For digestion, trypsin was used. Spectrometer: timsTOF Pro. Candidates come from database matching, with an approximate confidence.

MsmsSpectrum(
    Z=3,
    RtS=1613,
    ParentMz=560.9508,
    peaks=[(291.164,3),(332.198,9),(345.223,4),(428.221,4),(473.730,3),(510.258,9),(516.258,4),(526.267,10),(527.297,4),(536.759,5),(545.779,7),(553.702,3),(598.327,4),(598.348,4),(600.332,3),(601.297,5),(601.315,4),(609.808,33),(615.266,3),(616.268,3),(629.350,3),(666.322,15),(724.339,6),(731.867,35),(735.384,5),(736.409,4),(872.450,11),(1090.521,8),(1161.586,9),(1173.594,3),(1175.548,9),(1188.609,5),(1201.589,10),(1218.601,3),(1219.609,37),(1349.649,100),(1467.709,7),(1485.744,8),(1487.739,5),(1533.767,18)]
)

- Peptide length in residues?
  Residue count: 16.

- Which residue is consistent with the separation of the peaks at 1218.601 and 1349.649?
  Gap 131.048: methionine (M), residue mass 131.040.

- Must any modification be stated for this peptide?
  No modifications to list.

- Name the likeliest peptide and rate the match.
  FAIMGAAFHHAVHGSK (99%)

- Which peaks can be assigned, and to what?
  1349.649 y_13
731.867 y_14^2+
609.808 y_12^2+
1533.767 y_15
666.322 y_13-H2O^2+
872.450 y_8
1201.589 y_12-NH3
1161.586 y_11
332.198 b_3
510.258 y_9^2+
545.779 y_10^2+
724.339 b_14^2+
601.297 y_12-NH3^2+
735.384 y_7
598.327 y_6
527.297 y_5
428.221 y_4
291.164 y_3
1218.601 y_12
473.730 b_9^2+

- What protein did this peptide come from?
  Phosphate acyltransferase (plsX, Q9A8I5), residues 160 to 175.

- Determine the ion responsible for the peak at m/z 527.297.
  m/z 527.297 is labelled y_5, which refers to the last 5 residues (VHGSK), charge 1+.

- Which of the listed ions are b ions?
  b3, b9 and b14.